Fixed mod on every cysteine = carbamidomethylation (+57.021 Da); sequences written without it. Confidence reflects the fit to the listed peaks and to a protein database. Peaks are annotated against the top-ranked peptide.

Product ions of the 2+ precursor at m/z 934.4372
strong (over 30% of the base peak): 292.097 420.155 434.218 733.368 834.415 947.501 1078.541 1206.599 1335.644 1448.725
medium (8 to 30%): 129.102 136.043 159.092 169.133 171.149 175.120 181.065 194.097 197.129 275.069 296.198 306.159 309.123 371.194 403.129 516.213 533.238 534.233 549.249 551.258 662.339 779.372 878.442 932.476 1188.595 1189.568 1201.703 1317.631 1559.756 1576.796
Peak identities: y1 175.120, y2 306.159, internal-QLE 371.194, y3 434.218, y4 549.249, y5 662.339, y6 733.368, y7 834.415, y8 947.501
Peptide call: M[+15.9949]QQLEQM[+15.9949]LTALDQMR (confidence 98%)
Chemical formula: C75H130N22O27S3
Calculated monoisotopic mass: 1866.8638 Da
Precursor mass error: -2.1 ppm
Bonds covered: 8 of 14
Species: Homo sapiens

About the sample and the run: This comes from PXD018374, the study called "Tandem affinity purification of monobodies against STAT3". Organism(s): Homo sapiens. Instrument | Q Exactive.